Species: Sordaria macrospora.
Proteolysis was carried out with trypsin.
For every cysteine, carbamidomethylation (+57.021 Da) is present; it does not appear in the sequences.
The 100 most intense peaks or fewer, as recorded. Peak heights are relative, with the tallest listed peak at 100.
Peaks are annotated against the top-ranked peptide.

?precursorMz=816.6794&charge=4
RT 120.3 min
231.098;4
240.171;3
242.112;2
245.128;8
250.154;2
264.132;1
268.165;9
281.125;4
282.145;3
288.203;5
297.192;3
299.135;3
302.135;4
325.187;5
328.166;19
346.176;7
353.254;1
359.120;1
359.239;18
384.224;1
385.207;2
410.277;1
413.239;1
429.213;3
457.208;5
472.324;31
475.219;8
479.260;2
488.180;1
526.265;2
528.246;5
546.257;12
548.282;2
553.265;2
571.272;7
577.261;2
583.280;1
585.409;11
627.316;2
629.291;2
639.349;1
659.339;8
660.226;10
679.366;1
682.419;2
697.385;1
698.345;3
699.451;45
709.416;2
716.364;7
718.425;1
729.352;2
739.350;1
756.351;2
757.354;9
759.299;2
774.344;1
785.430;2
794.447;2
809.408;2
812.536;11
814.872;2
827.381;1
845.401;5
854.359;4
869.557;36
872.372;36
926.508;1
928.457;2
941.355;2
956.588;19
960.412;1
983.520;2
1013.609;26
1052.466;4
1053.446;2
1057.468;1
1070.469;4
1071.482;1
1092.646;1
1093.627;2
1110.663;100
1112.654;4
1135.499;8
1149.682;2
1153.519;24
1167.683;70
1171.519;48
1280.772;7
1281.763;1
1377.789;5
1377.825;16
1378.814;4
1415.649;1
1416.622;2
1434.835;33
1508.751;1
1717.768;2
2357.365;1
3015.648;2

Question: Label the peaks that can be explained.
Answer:
m/z 1110.663: y(11)
m/z 1167.683: y(12)
m/z 1171.519: b(11)
m/z 699.451: y(6)
m/z 872.372: b(8)
m/z 869.557: y(8)
m/z 1434.835: y(15)
m/z 472.324: y(4)
m/z 1013.609: y(10)
m/z 1153.519: b(11)-H2O
m/z 328.166: internal TPF-H2O
m/z 956.588: y(9)
m/z 359.239: y(3)
m/z 1377.825: y(14)
m/z 546.257: internal PFTEA
m/z 812.536: y(7)
m/z 585.409: y(5)
m/z 268.165: internal IGP
m/z 757.354: b(7)
m/z 475.219: internal PFTE
m/z 245.128: internal PF
m/z 659.339: internal PFTEAI
m/z 571.272: b(6)
m/z 1280.772: y(13)
m/z 346.176: internal TPF
m/z 325.187: internal GPLG
m/z 288.203: y(2)
m/z 1052.466: b(10)-H2O
m/z 854.359: b(8)-H2O
m/z 302.135: internal TEA
m/z 231.098: internal TE
m/z 1070.469: b(10)
m/z 299.135: internal GPGS
m/z 729.352: a(7)
m/z 242.112: internal PGS
m/z 709.416: y(15)-NH3 2+
m/z 1149.682: y(12)-H2O
m/z 385.207: b(4)
m/z 526.265: internal PGSGIN
m/z 1093.627: y(11)-NH3
m/z 682.419: y(6)-NH3
m/z 553.265: b(6)-H2O
m/z 1415.649: b(13)
m/z 1092.646: y(11)-H2O
m/z 1071.482: b(10) iso1
m/z 359.120: internal GDGE
m/z 488.180: internal DGEW

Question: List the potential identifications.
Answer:
* LVGDGEWDPTTPFTEAIGPLGPGSGINILALR (near certain, 99%)

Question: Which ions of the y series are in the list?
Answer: y2, y3, y4, y5, y6, y7, y8, y9, y10, y11, y12, y13, y14 and y15.

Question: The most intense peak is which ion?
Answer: You are looking at y(11) at m/z 1110.663, which corresponds to the last 11 residues (PGSGINILALR), charge 1+.